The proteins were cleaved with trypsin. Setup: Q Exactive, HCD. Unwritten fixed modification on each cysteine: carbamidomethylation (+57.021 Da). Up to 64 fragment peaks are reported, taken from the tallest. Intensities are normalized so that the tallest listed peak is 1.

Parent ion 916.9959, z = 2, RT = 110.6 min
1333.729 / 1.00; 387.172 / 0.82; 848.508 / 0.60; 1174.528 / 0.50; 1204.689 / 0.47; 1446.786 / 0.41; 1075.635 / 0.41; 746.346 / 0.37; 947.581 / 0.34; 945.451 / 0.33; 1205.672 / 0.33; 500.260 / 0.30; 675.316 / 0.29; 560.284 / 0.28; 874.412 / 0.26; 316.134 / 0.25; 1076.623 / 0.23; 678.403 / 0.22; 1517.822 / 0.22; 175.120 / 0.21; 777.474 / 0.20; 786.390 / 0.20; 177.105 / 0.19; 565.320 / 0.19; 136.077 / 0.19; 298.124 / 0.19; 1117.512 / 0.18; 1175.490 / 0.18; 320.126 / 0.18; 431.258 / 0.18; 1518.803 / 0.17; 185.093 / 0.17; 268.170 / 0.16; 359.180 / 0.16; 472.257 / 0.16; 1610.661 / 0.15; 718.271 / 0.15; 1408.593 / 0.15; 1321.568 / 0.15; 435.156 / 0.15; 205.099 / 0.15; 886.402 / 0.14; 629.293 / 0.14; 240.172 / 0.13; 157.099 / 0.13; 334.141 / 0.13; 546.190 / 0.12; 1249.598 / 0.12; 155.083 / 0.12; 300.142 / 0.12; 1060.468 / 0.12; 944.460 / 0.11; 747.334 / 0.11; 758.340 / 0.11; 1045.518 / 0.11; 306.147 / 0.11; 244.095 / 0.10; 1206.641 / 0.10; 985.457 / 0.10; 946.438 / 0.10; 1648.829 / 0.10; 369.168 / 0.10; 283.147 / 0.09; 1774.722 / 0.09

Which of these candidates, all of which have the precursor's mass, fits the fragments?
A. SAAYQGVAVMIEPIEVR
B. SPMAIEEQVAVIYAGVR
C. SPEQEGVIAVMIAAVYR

Option B.

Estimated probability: 99%
Ion assignments:
  1333.729 y12
  387.172 b4
  848.508 y8
  1204.689 y11
  1446.786 y13
  1075.635 y10
  947.581 y9
  500.260 b5
  316.134 b3
  678.403 y6
  1517.822 y14
  175.120 y1
  777.474 y7
  565.320 y5
  136.077 Y immonium
  298.124 b3-H2O
  185.093 b2
  359.180 a4
  886.402 b8
  629.293 b6
  157.099 a2
  300.142 PMA internal
  758.340 b7
  985.457 b9
  369.168 b4-H2O